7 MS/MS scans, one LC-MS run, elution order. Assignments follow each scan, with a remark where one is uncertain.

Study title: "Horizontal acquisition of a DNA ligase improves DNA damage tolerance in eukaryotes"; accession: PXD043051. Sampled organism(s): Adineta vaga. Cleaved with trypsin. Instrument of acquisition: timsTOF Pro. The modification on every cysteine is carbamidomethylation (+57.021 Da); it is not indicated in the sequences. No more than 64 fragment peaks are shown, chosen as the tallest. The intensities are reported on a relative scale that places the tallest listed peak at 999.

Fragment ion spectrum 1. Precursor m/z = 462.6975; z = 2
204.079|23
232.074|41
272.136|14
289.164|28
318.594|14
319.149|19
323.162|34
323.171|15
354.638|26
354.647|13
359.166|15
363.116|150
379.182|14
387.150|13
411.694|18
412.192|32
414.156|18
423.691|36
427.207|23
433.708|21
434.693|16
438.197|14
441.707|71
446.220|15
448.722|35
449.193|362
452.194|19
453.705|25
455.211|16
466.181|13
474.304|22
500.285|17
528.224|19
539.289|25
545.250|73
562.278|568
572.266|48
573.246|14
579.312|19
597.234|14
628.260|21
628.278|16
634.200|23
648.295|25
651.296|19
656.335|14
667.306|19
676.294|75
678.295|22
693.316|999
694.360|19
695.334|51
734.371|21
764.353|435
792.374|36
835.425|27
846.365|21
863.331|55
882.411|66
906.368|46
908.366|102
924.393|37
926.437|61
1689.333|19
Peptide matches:
#1 CAMLCNR (near certain)
Mass error: +3.1 ppm
Explained intensity: 66%
Stretches of unproven order: N6-R7
What each peak is:
289.164,y_2
449.193,y_3
562.278,y_4
693.316,y_5
764.353,y_6
232.074,b_2
363.116,b_3
272.136,y_2-NH3
545.250,y_4-NH3
676.294,y_5-NH3
204.079,a_2

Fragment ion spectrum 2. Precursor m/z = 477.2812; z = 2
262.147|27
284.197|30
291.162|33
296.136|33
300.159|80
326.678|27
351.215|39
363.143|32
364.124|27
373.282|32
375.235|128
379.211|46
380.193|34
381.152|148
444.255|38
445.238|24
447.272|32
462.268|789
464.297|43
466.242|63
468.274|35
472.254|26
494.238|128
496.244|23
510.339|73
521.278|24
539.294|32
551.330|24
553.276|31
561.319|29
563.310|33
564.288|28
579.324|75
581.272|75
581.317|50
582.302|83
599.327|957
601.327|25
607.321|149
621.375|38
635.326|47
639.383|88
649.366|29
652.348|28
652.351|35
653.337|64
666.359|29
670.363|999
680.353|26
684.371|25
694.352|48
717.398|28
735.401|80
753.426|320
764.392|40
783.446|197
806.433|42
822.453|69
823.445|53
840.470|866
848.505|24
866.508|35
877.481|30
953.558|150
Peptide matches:
#1 IGLAHSLSR (likely)
#2 IGLAHSISR (long shot)
What each peak is under the best match:
375.235,y_3
462.268,y_4
599.327,y_5
670.363,y_6
783.446,y_7
840.470,y_8
284.197,b_3
579.324,b_6
444.255,y_4-H2O
445.238,y_4-NH3
581.317,y_5-H2O
582.302,y_5-NH3
291.162,y_5-H2O++
652.351,y_6-H2O
653.337,y_6-NH3
326.678,y_6-H2O++
822.453,y_8-H2O
823.445,y_8-NH3
561.319,b_6-H2O
551.330,a_6
468.274,precursor-H2O++
953.558,precursor
296.136,internal-AHS
379.211,internal-GLAH

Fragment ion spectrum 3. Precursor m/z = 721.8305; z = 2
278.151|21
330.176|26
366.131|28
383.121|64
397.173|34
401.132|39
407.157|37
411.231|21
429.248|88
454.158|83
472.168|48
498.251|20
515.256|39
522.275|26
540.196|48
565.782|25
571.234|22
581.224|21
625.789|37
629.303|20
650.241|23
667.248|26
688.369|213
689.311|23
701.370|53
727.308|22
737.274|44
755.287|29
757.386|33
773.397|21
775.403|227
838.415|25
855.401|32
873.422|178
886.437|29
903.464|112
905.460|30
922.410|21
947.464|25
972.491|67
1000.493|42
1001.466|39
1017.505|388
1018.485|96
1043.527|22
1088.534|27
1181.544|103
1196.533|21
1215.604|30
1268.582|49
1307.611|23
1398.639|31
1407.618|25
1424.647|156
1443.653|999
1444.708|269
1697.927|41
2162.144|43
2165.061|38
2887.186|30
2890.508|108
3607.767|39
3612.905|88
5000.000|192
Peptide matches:
#1 SSSYDQSPEAIMK (near certain)
Mass error: +4.8 ppm
Explained intensity: 25%
Stretches of unproven order: P8-I11, M12-K13
What each peak is:
278.151,y_2
688.369,y_6
775.403,y_7
903.464,y_8
1018.485,y_9
1181.544,y_10
1268.582,y_11
540.196,b_5
755.287,b_7
757.386,y_7-H2O
886.437,y_8-NH3
1000.493,y_9-H2O
1001.466,y_9-NH3
625.789,y_11-H2O++
407.157,b_4-H2O
650.241,b_6-H2O
737.274,b_7-H2O
366.131,internal-SYD

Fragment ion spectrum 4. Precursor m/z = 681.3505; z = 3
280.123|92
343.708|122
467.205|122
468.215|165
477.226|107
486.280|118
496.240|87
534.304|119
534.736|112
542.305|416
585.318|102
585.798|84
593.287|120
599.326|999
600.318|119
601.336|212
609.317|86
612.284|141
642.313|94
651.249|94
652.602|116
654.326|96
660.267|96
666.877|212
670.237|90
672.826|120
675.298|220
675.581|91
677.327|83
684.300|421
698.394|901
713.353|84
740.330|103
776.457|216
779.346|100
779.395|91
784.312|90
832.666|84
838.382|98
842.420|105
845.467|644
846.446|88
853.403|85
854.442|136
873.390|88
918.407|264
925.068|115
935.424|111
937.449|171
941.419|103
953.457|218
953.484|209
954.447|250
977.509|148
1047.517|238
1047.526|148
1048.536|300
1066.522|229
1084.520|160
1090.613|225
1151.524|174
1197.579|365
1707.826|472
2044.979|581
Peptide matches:
#1 LMHNDQLTIMFVGGPNVR (very likely)
Mass error: +2.9 ppm
Explained intensity: 39%
Stretches of unproven order: L1-N4, D5-T8, P15-R18
What each peak is:
542.305,y_5
599.326,y_6
698.394,y_7
845.467,y_8
496.240,b_4
953.457,b_8
477.226,b_8++
1066.522,b_9
1197.579,b_10
672.826,b_11++
779.395,b_14++
935.424,b_8-H2O
468.215,b_8-H2O++
1048.536,b_9-H2O
713.353,b_12-H2O++

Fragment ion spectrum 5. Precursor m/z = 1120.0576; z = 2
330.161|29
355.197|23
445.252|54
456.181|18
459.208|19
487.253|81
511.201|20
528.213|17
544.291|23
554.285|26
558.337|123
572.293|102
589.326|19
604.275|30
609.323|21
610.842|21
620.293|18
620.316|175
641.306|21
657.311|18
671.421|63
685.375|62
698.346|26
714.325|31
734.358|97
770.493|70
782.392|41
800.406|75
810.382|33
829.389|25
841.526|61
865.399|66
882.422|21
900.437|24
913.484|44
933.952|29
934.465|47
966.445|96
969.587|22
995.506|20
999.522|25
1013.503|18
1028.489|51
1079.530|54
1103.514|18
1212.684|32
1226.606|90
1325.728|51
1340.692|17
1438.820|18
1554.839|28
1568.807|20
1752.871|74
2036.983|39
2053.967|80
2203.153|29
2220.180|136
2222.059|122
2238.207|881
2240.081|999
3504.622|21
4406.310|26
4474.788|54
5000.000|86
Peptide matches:
#1 SVSVNPNMAIFITMNPGYAGR (near certain)
Mass error: +3.6 ppm
Explained intensity: 19%
Stretches of unproven order: S1-V4, P6-N7, P16-R21
What each peak is:
620.316,y_6
734.358,y_7
865.399,y_8
966.445,y_9
1079.530,y_10
1226.606,y_11
1752.871,y_16
933.952,y_17++
487.253,b_5
698.346,b_7
829.389,b_8
900.437,b_9
1013.503,b_10
355.197,b_4-H2O
882.422,b_9-H2O
995.506,b_10-H2O

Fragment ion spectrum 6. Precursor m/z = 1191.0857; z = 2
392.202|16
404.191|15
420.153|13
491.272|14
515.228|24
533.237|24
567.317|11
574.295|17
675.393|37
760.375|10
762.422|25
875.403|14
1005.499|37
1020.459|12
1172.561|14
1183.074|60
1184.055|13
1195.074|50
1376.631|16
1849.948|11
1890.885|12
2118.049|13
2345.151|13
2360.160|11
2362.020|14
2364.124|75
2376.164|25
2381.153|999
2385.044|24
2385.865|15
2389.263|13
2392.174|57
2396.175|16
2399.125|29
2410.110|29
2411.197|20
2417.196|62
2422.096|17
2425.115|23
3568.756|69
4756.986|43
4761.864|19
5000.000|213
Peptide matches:
#1 FMLVLASNEPEQFDWAVNDR (very likely)
Mass error: +17.2 ppm
Explained intensity: 9%
Stretches of unproven order: F1-L3, L5-A6, N8-E9, P10-F13, A16-V17, N18-R20
What each peak is:
404.191,y_3
574.295,y_5
760.375,y_6
875.403,y_7
1376.631,y_11
1890.885,y_16
392.202,b_3
491.272,b_4
675.393,b_6
762.422,b_7
1005.499,b_9

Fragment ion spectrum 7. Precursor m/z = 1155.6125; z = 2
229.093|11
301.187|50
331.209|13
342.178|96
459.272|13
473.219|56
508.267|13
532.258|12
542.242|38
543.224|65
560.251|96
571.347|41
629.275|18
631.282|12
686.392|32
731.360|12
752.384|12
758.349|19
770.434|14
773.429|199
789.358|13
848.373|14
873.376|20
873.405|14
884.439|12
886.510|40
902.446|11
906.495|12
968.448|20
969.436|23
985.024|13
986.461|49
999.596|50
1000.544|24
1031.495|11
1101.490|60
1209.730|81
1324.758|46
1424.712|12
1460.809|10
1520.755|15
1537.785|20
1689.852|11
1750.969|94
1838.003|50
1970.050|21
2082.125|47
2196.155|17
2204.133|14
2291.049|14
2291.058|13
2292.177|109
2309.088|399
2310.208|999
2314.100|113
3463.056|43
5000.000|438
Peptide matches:
#1 NNLMSPTDIDPILISNLQGVR (near certain)
Mass error: +2.4 ppm
Explained intensity: 61%
Stretches of unproven order: P6-T7, P11-I12, N16-L17, G19-R21
What each peak is:
331.209,y_3
459.272,y_4
686.392,y_6
773.429,y_7
886.510,y_8
999.596,y_9
1209.730,y_11
1324.758,y_12
1750.969,y_16
1838.003,y_17
985.024,y_18++
2082.125,y_19
2196.155,y_20
229.093,b_2
342.178,b_3
473.219,b_4
560.251,b_5
758.349,b_7
873.376,b_8
986.461,b_9
1101.490,b_10
1424.712,b_13
1537.785,b_14
542.242,b_5-H2O
543.224,b_5-NH3
968.448,b_9-H2O
969.436,b_9-NH3
1520.755,b_14-NH3
532.258,a_5
2310.208,precursor